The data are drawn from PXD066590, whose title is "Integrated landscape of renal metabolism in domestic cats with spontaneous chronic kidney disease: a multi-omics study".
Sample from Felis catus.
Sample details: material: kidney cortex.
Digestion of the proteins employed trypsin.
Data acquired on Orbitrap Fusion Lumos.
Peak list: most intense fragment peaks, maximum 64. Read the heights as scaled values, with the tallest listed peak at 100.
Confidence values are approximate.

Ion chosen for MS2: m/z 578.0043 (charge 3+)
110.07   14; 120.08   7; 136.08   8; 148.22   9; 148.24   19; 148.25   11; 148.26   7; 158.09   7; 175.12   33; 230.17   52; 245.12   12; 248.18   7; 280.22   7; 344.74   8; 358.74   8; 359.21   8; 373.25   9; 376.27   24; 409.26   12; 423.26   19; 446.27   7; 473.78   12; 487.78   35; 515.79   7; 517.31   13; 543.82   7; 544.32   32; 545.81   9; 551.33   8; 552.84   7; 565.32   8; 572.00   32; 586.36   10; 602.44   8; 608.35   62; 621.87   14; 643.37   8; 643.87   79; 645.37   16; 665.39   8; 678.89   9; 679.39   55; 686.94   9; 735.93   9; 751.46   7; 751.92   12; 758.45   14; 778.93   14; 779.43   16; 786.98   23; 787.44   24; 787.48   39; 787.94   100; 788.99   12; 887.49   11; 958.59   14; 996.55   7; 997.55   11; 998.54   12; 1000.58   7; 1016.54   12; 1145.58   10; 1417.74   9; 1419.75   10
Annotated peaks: 158.09 y1-NH3, 175.12 y1, 230.17 cleaved tag, 245.12 y2-NH3, 358.74 b2^2+, 423.26 b3^2+, 446.27 y4, 487.78 b4^2+, 517.31 y5, 544.32 b5^2+, 572.00 parent-H2O^3+, 608.35 b6^2+, 643.87 b7^2+, 645.37 y6, 679.39 b8^2+, 735.93 b9^2+, 758.45 y7, 887.49 y8, 1016.54 y9, 1145.58 y10
Peptide matches:
- [TMT6plex]-K[TMT6plex]EEELQAALSR	near certain
Calculated monoisotopic mass: 1730.9932 Da
Backbone bonds with an ion: 10 of 10
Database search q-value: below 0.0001
Protein match: Myosin heavy chain 11 (MYH11, A0ABI7XLU1)
Protein positions: 1095-1105
Precursor neutral mass: 1730.991 Da
Residues the ladder does not order: none